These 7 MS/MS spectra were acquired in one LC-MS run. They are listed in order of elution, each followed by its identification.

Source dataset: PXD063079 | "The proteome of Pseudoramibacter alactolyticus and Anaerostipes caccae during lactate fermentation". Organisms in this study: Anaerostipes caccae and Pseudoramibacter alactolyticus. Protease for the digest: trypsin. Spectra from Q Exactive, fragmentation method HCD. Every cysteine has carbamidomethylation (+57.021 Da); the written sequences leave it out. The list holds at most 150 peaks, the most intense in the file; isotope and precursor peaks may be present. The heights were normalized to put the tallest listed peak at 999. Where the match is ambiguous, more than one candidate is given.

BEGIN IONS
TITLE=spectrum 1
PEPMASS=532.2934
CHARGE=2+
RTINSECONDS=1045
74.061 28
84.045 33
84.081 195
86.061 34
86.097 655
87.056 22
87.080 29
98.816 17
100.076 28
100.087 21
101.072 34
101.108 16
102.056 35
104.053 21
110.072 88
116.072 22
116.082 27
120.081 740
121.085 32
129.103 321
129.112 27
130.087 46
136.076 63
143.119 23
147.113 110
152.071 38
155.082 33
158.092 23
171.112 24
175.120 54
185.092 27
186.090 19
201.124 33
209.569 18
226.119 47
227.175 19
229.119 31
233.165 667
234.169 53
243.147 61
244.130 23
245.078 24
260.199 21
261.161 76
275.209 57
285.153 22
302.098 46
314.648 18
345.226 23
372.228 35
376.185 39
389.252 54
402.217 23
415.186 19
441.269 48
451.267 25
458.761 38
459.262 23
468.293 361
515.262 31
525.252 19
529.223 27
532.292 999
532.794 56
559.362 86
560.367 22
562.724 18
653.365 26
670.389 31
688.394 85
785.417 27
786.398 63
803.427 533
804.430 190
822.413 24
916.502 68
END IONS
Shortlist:
#1 FIDEGLNKK: 99%
Formula: C48H78N12O15 | Theoretical neutral mass: 1062.5710 Da | Share of listed intensity explained: 79% | Source protein: CTP synthase (pyrG, B0MBE2) | Order not fixed by the main ion series: G5-L6
Ion assignments:
84.045  E-H2O immonium
84.081  K-NH3 immonium
86.097  L/I immonium
87.056  N immonium
101.108  K immonium
102.056  E immonium
120.081  F immonium
121.085  F immonium M+1
129.103  y1-H2O
130.087  y1-NH3
143.119  GL-CO internal
147.113  y1
171.112  GL internal
201.124  ID-CO internal
229.119  ID internal
233.165  a2
234.169  a2 M+1
243.147  b2-H2O
245.078  DE internal
261.161  b2
275.209  y2
302.098  DEG internal
372.228  y3-NH3
376.185  b3
389.252  y3
402.217  y7 2+
415.186  IDEG internal
458.761  y8 2+
459.262  y8 2+ M+1
532.292  p 2+
532.794  p 2+ M+1
559.362  y5
560.367  y5 M+1
670.389  y6-H2O
688.394  y6
785.417  y7-H2O
786.398  y7-NH3
803.427  y7
804.430  y7 M+1

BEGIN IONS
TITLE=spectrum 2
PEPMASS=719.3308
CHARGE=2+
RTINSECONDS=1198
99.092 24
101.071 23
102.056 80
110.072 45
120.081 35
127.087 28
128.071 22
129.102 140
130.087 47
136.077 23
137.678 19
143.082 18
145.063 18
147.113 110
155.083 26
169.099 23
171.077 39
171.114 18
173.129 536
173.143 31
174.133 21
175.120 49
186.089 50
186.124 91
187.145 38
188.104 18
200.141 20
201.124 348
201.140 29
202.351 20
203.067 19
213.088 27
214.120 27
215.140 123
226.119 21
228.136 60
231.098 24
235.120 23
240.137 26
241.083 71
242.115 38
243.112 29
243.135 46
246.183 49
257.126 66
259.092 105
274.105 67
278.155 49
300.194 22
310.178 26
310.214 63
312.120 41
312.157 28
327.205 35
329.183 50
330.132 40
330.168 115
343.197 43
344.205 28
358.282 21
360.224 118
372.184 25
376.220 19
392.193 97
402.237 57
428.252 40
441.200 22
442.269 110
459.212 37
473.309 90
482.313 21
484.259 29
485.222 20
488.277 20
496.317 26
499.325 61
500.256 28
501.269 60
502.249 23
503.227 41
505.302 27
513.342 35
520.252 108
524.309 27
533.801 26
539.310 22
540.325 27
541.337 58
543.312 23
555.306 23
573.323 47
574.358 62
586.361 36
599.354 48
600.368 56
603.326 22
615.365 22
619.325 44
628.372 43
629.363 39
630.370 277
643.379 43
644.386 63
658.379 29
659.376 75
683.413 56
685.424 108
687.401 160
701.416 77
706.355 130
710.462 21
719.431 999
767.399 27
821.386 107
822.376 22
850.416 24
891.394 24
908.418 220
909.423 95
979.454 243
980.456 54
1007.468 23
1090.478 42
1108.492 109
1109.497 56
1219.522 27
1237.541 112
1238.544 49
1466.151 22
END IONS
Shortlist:
#1 SLEEASDSVQNMK: 99%
Formula: C57H96N16O25S | Theoretical neutral mass: 1436.6453 Da | Share of listed intensity explained: 39% | Source protein: Mannitol-specific phosphotransferase enzyme IIA component (mtlA, B0MBD8) | Order not fixed by the main ion series: S1-L2
Ion assignments:
101.071  Q immonium
102.056  E immonium
129.102  y1-H2O
130.087  y1-NH3
147.113  y1
173.129  a2
174.133  a2 M+1
201.124  b2
274.105  ASD internal
278.155  y2
312.120  EEA-H2O internal
312.157  b3-H2O
330.132  EEA internal
330.168  b3
392.193  y3
441.200  b4-H2O
459.212  b4
502.249  y4-H2O
503.227  y4-NH3
520.252  y4
619.325  y5
706.355  y6
821.386  y7
891.394  y8-NH3
908.418  y8
909.423  y8 M+1
979.454  y9
980.456  y9 M+1
1090.478  y10-H2O
1108.492  y10
1109.497  y10 M+1
1219.522  y11-H2O
1237.541  y11
1238.544  y11 M+1

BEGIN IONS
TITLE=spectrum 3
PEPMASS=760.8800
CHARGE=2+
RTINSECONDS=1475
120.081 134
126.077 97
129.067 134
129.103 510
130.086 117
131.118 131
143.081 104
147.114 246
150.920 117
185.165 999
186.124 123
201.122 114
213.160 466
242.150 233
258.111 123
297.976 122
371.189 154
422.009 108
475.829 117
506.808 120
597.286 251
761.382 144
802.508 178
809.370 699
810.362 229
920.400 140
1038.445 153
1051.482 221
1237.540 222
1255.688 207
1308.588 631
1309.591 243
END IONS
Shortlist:
#1 IVAGELEPDEGTYK: 90%
Formula: C67H105N15O25 | Theoretical neutral mass: 1519.7406 Da | Share of listed intensity explained: 66% | Source protein: ABC transporter, ATP-binding protein (ANACAC_03662, B0MJ57) | Order not fixed by the main ion series: I1-V2, G4-E5, L6-E7, P8-D9, E10-Y13
Ion assignments:
129.067  AG internal
129.103  y1-H2O
130.086  y1-NH3
147.114  y1
185.165  a2
213.160  b2
371.189  AGEL internal
597.286  y5
809.370  y7
920.400  y8-H2O
1051.482  y9
1237.540  y11
1308.588  y12
1309.591  y12 M+1

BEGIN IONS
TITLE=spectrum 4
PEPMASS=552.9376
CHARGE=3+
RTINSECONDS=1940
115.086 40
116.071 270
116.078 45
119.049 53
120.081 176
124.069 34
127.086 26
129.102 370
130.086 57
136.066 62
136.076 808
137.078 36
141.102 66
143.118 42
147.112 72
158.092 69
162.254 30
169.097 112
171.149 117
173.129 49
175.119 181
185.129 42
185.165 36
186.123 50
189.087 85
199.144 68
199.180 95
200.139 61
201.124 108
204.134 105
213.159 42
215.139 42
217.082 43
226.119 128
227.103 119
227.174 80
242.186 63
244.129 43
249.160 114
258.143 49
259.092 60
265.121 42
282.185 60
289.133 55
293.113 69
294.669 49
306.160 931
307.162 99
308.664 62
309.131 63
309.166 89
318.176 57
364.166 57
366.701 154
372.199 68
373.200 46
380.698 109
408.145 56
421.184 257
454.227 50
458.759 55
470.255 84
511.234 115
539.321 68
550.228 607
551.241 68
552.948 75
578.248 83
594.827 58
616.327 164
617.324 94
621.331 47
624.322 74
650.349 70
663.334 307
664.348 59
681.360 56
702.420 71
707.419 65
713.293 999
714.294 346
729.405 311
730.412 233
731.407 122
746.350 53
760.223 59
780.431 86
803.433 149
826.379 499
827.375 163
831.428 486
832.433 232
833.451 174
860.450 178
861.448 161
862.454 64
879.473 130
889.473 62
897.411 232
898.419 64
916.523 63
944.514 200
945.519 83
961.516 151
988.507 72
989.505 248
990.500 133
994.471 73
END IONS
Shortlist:
#1 LKEEYPALYEDMR: 99%
Formula: C74H113N17O24S | Theoretical neutral mass: 1655.7865 Da | Share of listed intensity explained: 51% | Source protein: Intein C-terminal splicing region (ANACAC_02886, B0MHC4) | Order not fixed by the main ion series: L1-K2, E3-Y5
Ion assignments:
136.076  Y immonium
137.078  Y immonium M+1
141.102  PA-CO internal
158.092  y1-NH3
169.097  PA internal
175.119  y1
185.129  AL internal
242.186  b2
258.143  KE internal
259.092  EE internal
265.121  EY-CO internal
289.133  y2-NH3
293.113  EY internal
306.160  y2
307.162  y2 M+1
380.698  b6 2+
421.184  y3
550.228  y4
663.334  b5
713.293  y5
714.294  y5 M+1
803.433  a7
826.379  y6
827.375  y6 M+1
831.428  b7
832.433  b7 M+1
897.411  y7
898.419  y7 M+1
944.514  b8
945.519  b8 M+1
994.471  y8

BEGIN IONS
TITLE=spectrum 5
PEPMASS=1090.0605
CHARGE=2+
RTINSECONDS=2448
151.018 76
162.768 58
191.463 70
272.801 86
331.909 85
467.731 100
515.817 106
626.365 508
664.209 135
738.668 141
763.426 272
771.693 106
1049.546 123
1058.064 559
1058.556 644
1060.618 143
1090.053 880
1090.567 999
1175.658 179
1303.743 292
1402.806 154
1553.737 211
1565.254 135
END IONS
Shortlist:
#1 M(ox)EEEELVKDALLHPVGTPR: 90%
Formula: C94H155N25O32S | Theoretical neutral mass: 2178.0991 Da | Share of listed intensity explained: 46% | Source protein: Uncharacterized protein (ANACAC_01344, B0MCQ2) | Order not fixed by the main ion series: M1-E5, A10-L12, P14-R19
Ion assignments:
626.365  y6
664.209  b5
763.426  y7
1060.618  y10
1090.053  p 2+
1175.658  y11
1303.743  y12
1402.806  y13
1553.737  b13

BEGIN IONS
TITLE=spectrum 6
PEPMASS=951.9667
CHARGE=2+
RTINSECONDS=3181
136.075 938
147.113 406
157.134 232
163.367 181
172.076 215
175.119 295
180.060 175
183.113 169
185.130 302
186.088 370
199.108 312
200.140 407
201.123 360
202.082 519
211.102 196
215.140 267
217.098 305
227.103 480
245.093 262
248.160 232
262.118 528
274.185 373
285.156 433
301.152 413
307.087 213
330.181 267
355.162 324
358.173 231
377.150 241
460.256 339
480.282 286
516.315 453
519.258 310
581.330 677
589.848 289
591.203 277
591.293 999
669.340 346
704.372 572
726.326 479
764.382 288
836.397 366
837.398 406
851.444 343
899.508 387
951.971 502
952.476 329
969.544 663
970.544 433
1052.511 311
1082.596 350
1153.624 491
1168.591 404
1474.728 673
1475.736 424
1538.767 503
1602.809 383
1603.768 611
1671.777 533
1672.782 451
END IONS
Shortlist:
#1 NSVGAGDSM(ox)VAGFLTGYLK: 90%
Formula: C83H131N21O28S | Theoretical neutral mass: 1901.9193 Da | Share of listed intensity explained: 32% | Source protein: Tagatose-6-phosphate kinase (pfkB, B0MH64) | Order not fixed by the main ion series: N1-S2, G6-V10, A11-L14, G16-L18
Ion assignments:
136.075  Y immonium
147.113  y1
186.088  GAG internal
202.082  b2
285.156  VGAG internal
301.152  b3
358.173  b4
480.282  y4
581.330  y5
764.382  y15-H2O 2+
951.971  p 2+
952.476  p 2+ M+1
969.544  y9
970.544  y9 M+1
1474.728  y14
1475.736  y14 M+1

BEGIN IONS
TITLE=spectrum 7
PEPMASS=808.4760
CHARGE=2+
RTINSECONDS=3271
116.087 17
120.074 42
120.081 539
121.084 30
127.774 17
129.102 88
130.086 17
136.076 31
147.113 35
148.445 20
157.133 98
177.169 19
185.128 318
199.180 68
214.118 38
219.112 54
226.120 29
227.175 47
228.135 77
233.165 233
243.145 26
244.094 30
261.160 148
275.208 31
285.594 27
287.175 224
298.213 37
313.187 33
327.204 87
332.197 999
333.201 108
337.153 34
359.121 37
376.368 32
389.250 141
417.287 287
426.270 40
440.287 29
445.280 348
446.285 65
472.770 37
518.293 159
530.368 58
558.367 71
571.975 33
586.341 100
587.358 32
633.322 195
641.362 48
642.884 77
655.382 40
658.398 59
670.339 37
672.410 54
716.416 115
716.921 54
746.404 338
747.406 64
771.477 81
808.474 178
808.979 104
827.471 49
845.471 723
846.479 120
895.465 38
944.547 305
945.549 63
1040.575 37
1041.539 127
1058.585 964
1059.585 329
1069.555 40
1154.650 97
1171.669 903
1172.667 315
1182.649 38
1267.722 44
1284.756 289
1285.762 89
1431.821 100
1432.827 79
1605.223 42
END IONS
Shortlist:
#1 LAFIINVVLDENKK: 99%
Formula: C75H126N18O21 | Theoretical neutral mass: 1614.9345 Da | Share of listed intensity explained: 91% | Source protein: Uncharacterized protein (ANACAC_01344, B0MCQ2) | Order not fixed by the main ion series: L1-A2
Ion assignments:
120.081  F immonium
121.084  F immonium M+1
129.102  y1-H2O
130.086  y1-NH3
147.113  y1
157.133  a2
185.128  b2
199.180  II-CO internal
214.118  NV internal
219.112  AF internal
227.175  II internal
228.135  IN internal
233.165  FI-CO internal
243.145  NK internal
244.094  EN internal
261.160  FI internal
275.208  y2
313.187  NVV internal
327.204  INV internal
332.197  b3
333.201  b3 M+1
359.121  DEN internal
389.250  y3
417.287  a4
426.270  INVV internal
440.287  IINV internal
445.280  b4
446.285  b4 M+1
472.770  y8 2+
518.293  y4
530.368  a5
558.367  b5
586.341  y10 2+
633.322  y5
642.884  y11 2+
655.382  b6-NH3
672.410  b6
716.416  y12 2+
716.921  y12 2+ M+1
746.404  y6
747.406  y6 M+1
771.477  b7
808.474  p 2+
808.979  p 2+ M+1
827.471  y7-H2O
845.471  y7
846.479  y7 M+1
944.547  y8
945.549  y8 M+1
1040.575  y9-H2O
1058.585  y9
1059.585  y9 M+1
1154.650  y10-NH3
1171.669  y10
1172.667  y10 M+1
1267.722  y11-NH3
1284.756  y11
1285.762  y11 M+1
1431.821  y12
1432.827  y12 M+1